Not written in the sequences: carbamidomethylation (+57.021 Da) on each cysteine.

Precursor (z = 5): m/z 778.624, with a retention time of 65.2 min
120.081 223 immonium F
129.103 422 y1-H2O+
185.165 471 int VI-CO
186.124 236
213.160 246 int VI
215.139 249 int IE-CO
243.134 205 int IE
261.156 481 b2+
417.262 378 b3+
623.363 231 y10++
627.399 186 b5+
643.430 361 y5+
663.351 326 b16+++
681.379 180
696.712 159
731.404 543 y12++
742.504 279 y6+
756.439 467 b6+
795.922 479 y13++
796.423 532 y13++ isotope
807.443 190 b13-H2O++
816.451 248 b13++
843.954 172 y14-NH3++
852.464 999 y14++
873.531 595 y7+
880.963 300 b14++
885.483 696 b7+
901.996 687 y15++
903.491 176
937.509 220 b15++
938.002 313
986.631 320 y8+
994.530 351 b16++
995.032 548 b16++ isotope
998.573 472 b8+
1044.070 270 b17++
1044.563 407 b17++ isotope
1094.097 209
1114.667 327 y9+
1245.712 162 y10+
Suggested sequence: LFRPIEELKKDFDELNVVIETDMQIMVRLINK
How sure: 99%
Elemental formula: C175H290N44O51S2; Monoisotopic mass: 3888.0893 Da; Protein match: Nucleotide exchange factor SIL1 (SIL1, Q9H173); Residues: 160-191; Species: Homo sapiens; Precursor neutral mass: 3888.084 Da; Order not fixed by the main ion series: L1-F2, P4-I5, K9-D13, T21-D22, R28-K32

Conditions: The material is from Homo sapiens. The protease used was trypsin. Fragmentation was carried out by HCD.